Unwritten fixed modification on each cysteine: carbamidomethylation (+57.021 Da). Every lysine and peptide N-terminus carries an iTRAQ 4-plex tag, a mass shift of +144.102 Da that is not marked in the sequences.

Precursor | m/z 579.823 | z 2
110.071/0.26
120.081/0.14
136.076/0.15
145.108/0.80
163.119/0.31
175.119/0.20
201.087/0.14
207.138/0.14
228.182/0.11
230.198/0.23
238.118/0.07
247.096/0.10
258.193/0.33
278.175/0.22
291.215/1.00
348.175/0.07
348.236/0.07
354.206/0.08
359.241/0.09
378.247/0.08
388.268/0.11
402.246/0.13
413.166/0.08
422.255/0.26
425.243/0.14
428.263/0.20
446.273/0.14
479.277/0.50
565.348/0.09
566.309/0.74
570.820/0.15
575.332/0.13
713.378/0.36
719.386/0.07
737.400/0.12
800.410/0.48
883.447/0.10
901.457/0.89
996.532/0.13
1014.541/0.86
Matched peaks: y1+ at 291.215 | y2+ at 422.255 | y3+ at 479.277 | y4+ at 566.309 | y5+ at 713.378 | y6+ at 800.410 | y7+ at 901.457 | b1+ at 258.193 | b2+ at 359.241 | b3+ at 446.273 | b6+ at 737.400 | y7-H2O+ at 883.447 | b3-H2O+ at 428.263 | b4-H2O+ at 575.332 | b6-H2O+ at 719.386 | a1+ at 230.198 | precursor-H2O++ at 570.820 | immonium F at 120.081 | intact tag at 145.108
Potential peptides:
1. LTSFSGMK, probability 99%
Modifications: only the fixed ones | Molecular formula: C46[13C]6H87N11[15N]2O14S | Theoretical neutral mass: 1157.6358 Da | Matched intensity: 66% | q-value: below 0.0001 | Order not shown by the fragments: none

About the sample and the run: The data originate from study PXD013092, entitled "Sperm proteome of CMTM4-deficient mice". In terms of species, the sample is from Mus musculus. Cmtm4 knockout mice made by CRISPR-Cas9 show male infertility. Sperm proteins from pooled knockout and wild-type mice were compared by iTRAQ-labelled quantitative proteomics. Recorded for this sample: material: sperm; itraq mix: Cmtm4 knockout and wild type. The protein sample was treated with trypsin for digestion. For these measurements the instrument was Q Exactive.